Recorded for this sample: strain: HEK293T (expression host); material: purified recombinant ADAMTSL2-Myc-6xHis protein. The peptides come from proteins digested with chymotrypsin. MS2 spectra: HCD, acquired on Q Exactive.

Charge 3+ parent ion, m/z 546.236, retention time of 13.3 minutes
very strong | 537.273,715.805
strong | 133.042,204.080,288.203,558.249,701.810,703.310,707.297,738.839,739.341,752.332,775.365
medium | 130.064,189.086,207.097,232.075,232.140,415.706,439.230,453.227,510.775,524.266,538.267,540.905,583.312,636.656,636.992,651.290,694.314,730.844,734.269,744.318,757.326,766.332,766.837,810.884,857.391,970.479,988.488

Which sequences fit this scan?
C[Carbamidomethyl]AGREC[Carbamidomethyl]QPRWETS [0.99]

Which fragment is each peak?
207.10  y2
775.37  y6
703.31  y11 2+
738.84  y12 2+
232.08  b2
734.27  b6
558.25  b9 2+
651.29  b10 2+
715.81  b11 2+
766.33  b12 2+
189.09  y2-H2O
694.31  y11-H2O 2+
707.30  b11-NH3 2+
757.33  b12-H2O 2+
133.04  a1
204.08  a2
739.34  y12 2+ 13C
766.84  b12 2+ 13C

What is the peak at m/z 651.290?
The signal at m/z 651.290 corresponds to b10 2+, namely the first 10 residues (CAGRECQPRW), charge 2+.

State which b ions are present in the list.
b2, b6, b9, b10, b11 and b12.

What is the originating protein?
ADAMTS-like protein 2 (Adamtsl2, Q7TSK7), residues 623 to 635.